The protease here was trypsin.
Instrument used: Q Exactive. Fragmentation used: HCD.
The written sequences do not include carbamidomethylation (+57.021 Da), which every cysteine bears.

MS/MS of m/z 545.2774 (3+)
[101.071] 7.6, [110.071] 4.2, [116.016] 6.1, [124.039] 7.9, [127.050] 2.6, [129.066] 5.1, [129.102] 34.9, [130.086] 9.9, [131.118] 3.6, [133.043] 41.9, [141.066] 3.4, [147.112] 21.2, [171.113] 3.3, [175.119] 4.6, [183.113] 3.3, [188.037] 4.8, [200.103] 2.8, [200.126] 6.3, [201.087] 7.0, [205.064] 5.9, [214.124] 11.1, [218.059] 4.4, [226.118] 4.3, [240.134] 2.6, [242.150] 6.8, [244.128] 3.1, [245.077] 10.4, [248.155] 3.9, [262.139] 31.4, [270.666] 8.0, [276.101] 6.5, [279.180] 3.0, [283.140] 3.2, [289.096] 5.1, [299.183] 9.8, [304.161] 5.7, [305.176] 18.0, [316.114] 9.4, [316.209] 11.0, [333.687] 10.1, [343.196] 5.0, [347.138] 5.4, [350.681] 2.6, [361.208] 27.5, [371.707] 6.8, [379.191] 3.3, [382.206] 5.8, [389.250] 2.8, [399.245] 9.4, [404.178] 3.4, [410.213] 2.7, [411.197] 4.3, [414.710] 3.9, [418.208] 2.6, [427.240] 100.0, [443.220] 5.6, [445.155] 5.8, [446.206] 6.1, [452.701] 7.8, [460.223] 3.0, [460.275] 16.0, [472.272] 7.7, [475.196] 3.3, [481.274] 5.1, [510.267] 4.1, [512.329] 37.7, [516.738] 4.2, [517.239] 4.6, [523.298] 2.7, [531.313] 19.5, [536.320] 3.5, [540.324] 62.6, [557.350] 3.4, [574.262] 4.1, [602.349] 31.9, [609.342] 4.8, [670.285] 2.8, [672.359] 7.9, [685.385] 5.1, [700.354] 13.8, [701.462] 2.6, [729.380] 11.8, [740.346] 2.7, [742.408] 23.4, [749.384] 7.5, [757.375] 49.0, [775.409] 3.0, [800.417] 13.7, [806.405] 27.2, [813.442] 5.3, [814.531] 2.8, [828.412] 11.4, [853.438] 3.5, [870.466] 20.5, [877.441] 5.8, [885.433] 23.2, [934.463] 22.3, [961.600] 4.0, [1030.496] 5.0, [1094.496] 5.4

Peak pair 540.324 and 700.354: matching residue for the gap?
Gap 160.030: cysteine (C) with carbamidomethylation, residue mass 160.031.

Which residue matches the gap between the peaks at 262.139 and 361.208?
Taking the difference yields 99.069, in agreement with valine (V), residue mass 99.068.

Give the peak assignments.
427.240 -> b4+, 540.324 -> b5+, 757.375 -> b7+, 133.043 -> immonium C(cam), 512.329 -> a5+, 129.102 -> y1-H2O+, 602.349 -> y6+, 262.139 -> y2+, 361.208 -> y3+, 806.405 -> y8+, 742.408 -> y8-CH4SO+, 885.433 -> b9+, 934.463 -> y10+, 147.112 -> y1+, 870.466 -> y10-CH4SO+, 531.313 -> y5+, 460.275 -> y4+, 700.354 -> b6+, 800.417 -> a8+, 729.380 -> a7+, 828.412 -> b8+, 214.124 -> b4++, 130.086 -> y1-NH3+, 299.183 -> b3+, 399.245 -> a4+, 270.666 -> b5++, 672.359 -> a6+, 101.071 -> immonium Q, 749.384 -> y7+, 242.150 -> internal QL, 276.101 -> internal AGM(ox), 205.064 -> internal GM(ox), 877.441 -> y9+, 443.220 -> b9++, 347.138 -> internal AGM(ox)A, 1094.496 -> y11+, 813.442 -> y9-CH4SO+, 289.096 -> internal CGA, 685.385 -> y7-CH4SO+, 129.066 -> internal GA, 1030.496 -> y11-CH4SO+, 343.196 -> y3-H2O+, 517.239 -> b10++ M+1, 218.059 -> internal CG, 516.738 -> b10++, 414.710 -> b8++, 379.191 -> b7++, 171.113 -> internal AV, 244.128 -> y2-H2O+, 200.103 -> internal AQ, 740.346 -> b7-NH3+, 523.298 -> b5-NH3+, 410.213 -> b4-NH3+, 350.681 -> b6++

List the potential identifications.
RAAQLCGAGM(ox)AAVVDK (0.99)